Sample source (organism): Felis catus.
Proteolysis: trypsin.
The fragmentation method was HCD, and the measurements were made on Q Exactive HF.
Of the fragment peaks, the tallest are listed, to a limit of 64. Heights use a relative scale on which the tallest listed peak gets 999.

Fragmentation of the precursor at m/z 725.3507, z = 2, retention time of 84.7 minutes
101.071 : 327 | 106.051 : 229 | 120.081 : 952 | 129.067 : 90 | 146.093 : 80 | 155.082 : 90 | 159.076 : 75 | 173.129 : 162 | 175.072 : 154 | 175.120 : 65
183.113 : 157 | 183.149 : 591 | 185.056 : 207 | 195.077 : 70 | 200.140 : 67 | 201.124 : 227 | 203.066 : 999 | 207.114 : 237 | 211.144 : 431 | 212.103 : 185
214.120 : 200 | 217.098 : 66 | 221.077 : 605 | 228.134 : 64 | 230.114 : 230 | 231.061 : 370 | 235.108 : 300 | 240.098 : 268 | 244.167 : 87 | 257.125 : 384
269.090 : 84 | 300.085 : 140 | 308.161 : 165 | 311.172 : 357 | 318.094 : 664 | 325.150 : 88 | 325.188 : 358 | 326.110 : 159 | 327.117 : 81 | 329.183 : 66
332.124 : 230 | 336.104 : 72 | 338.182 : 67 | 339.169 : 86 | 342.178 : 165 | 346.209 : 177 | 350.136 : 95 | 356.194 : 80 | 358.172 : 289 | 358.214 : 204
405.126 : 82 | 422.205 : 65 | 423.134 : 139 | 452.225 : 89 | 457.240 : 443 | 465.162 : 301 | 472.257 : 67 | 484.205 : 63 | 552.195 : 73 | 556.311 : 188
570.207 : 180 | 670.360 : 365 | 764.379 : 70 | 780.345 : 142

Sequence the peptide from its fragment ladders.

The precursor m/z of 725.3507 at charge 2+ translates to a neutral mass of 1448.687 Da.

y series, C-terminal residue first, counted from water plus a proton (19.018):
y1 106.051: +87.033 = S
y2 221.077: +115.026 = D
y3 336.104: +115.027 = D
y4 423.134: +87.030 = S
y5 570.207: +147.073 = F
y7 780.345: +210.138 = possibly L/I + P (order not shown)
Last y ion to whole peptide (MH+): 669.35 = residues not identified by this step

b ions read from the N-terminal end; the starting point is a proton (1.007):
b2 201.124: +200.117 = possibly L/I + S, or T + V (order not shown)
b3 329.183: +128.059 = Q
b4 457.240: +128.057 = Q
b5 556.311: +99.071 = V
b6 670.360: +114.049 = N

That gives <gap 200.117>QQVN<gap 210.138>FSDDS; these steps do not settle the rest.

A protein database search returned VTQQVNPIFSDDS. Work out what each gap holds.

200.117: VT, 200.116 by calculation
210.138: PI, 210.137 by calculation
Whole peptide: calculated 1448.678 Da, measured 1448.687.

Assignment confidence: confident, 99%
Marked peaks:
y1 106.051
y2 221.077
y3 336.104
y4 423.134
y5 570.207
y7 780.345
b2 201.124
b3 329.183
b4 457.240
b5 556.311
b6 670.360
y2-H2O 203.066
y3-H2O 318.094
y4-H2O 405.126
y5-H2O 552.195
b2-H2O 183.113
b3-H2O 311.172
a2 173.129
internal PI-CO 183.149
internal QV-CO 200.140
internal FS-CO 207.114
internal PI 211.144
internal NP 212.103
internal VN 214.120
internal FS-H2O 217.098
internal QV 228.134
internal TQ 230.114
internal DD 231.061
internal FS 235.108
internal QQ 257.125
internal NPI 325.188
internal FSD-H2O 332.124
internal QVN 342.178
internal FSD 350.136
internal QQV 356.194
internal TQQ 358.172
internal PIF 358.214
internal FSDD 465.162
internal NPIF 472.257
immonium Q 101.071
immonium F 120.081